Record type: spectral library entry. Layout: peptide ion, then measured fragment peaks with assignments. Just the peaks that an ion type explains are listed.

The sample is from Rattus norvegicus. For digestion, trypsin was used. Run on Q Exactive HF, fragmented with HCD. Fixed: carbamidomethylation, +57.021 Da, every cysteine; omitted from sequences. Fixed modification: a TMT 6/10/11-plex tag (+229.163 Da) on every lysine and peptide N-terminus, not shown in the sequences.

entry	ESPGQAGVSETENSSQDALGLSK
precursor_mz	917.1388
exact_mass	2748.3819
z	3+
m/z	int	assignment
230.170	155	cleaved tag
376.276	369	y1
446.246	173	b2
463.309	692	y2
576.392	197	y3
633.414	999	y4
728.379	216	b5
746.498	315	y5
799.417	219	b6
817.539	131	y6
845.422	632	y14-H2O++
932.569	174	y7
955.507	504	b8
1171.590	199	b10
1401.666	132	b12
//
Assignment confidence: very strong

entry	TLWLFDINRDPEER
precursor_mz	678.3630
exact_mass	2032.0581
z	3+
m/z	int	assignment
112.087	48	imm R-NH3
120.081	196	imm F
158.092	54	y1-NH3
159.091	64	imm W
175.119	454	y1
230.170	193	cleaved tag
263.103	44	int FD
304.162	575	y2
331.217	95	b1
444.303	148	b2
499.264	128	int DINR
513.236	54	y4-NH3
514.761	319	y8++
530.257	999	y4
630.380	253	b3
694.894	47	b9++
743.464	205	b4
752.412	657	b10++
865.458	146	b12++
898.398	68	y7-NH3
929.975	77	b13++
1005.560	295	b6
1126.511	43	y9-NH3
//
Assignment confidence: very strong

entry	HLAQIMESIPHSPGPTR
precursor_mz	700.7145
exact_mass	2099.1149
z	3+
m/z	int	assignment
101.071	122	imm Q
102.056	185	imm E
110.072	236	imm H
175.119	215	y1
230.171	460	cleaved tag
340.207	293	b4++
367.230	96	b1
396.751	258	b5++
424.724	191	y8++
526.793	179	b7++
527.297	311	y5
551.348	128	b3
561.304	214	b8-H2O++
570.304	92	b8++
614.327	259	y6
679.411	324	b4
751.385	116	y7
792.503	206	b5
848.438	999	y8
1121.609	179	b8-H2O
1139.612	134	b8
//
Assignment confidence: very strong

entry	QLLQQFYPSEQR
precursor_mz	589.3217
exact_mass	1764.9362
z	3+
m/z	int	assignment
101.071	306	imm Q
120.081	647	imm F
136.076	539	imm Y
175.119	173	y1
230.171	321	cleaved tag
303.178	183	y2
308.658	162	y5++
358.229	201	b1
471.313	523	b2
519.249	135	y4
584.397	587	b3
599.285	81	y5-NH3
616.306	999	y5
712.457	300	b4
779.372	304	y6
840.515	377	b5
926.432	174	y7
987.584	119	b6
//
Assignment confidence: very strong

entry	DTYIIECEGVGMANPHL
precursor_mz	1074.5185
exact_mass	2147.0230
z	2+
m/z	int	assignment
110.072	111	imm H
207.124	179	int PH-CO
230.170	249	cleaved tag
235.119	531	int PH
269.161	444	y2
345.198	191	b1
348.204	120	y3-H2O
366.214	999	y3
446.246	116	b2
480.257	62	y4
551.294	86	y5
609.311	249	b3
682.333	54	y6
694.404	63	a4
722.395	459	b4
739.358	174	y7
835.481	371	b5
895.447	95	y9
964.524	289	b6
1008.965	67	b16++
1065.515	59	p-H2O++
1066.017	196	p-NH3++
1124.564	107	b7
1253.604	168	b8
1310.611	190	b9
1409.671	209	b10
1426.645	99	y13
1466.709	128	b11
1597.753	125	b12
1668.774	88	b13
1782.829	213	b14
//
Assignment confidence: very strong